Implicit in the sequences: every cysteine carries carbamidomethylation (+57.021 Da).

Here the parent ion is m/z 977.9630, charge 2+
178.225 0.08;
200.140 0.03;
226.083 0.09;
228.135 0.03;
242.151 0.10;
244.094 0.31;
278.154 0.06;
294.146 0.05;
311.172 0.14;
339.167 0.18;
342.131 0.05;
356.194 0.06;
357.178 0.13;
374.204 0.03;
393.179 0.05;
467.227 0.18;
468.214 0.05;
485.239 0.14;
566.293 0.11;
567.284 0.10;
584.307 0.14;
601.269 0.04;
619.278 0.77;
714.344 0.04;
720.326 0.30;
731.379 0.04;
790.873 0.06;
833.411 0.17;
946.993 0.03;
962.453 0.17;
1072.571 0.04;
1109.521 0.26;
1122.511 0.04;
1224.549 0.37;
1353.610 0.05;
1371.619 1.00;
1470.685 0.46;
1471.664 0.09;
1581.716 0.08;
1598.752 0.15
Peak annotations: 278.154 y2+, 393.179 y3+, 619.278 y5+, 720.326 y6+, 833.411 y7+, 962.453 y8+, 1109.521 y9+, 1224.549 y10+, 1371.619 y11+, 1470.685 y12+, 1598.752 y13+, 244.094 b2+, 357.178 b3+, 485.239 b4+, 584.307 b5+, 731.379 b6+, 1122.511 b9+, 601.269 y5-H2O+, 1353.610 y11-H2O+, 1581.716 y13-NH3+, 790.873 y13-H2O++, 226.083 b2-H2O+, 339.167 b3-H2O+, 467.227 b4-H2O+, 468.214 b4-NH3+, 566.293 b5-H2O+, 567.284 b5-NH3+, 714.344 b6-NH3+, 200.140 NI-CO internal, 228.135 NI internal, 242.151 IQ internal, 342.131 PED internal, 356.194 NIQ internal
Peptide: ENIQVFDFELTPEDMK (99%)
Elemental formula: C87H131N19O30S | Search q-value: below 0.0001 | Measured neutral mass: 1953.911 Da | Order taken from the database: E1-N2, P12-E13, M15-K16

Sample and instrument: Digested with trypsin. The peptide ions were fragmented by HCD; the mass spectrometer was Orbitrap Fusion Lumos.